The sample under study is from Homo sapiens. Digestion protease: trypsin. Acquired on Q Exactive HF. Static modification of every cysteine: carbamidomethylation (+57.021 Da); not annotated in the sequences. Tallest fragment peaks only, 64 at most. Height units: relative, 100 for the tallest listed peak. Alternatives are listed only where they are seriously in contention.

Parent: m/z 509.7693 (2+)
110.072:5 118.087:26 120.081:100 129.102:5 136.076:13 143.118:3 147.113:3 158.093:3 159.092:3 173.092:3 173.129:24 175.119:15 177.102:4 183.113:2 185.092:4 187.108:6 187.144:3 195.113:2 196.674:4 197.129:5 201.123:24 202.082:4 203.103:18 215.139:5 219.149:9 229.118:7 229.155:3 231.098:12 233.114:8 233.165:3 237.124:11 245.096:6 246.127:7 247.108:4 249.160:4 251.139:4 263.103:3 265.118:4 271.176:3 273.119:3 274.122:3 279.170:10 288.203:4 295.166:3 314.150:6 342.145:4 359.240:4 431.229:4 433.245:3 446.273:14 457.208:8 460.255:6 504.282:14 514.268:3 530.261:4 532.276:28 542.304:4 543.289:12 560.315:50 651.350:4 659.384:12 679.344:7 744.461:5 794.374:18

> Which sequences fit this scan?
1. (pyro)-QTFVNSAIR: near certain, 99%

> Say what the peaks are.
120.08 F immonium
158.09 y1-NH3
175.12 y1
185.09 a2
271.18 y2-NH3
273.12 internal NSA
288.20 y2
342.15 b3-H2O
359.24 y3
446.27 y4
542.30 y5-H2O
543.29 y5-NH3
560.32 y5
659.38 y6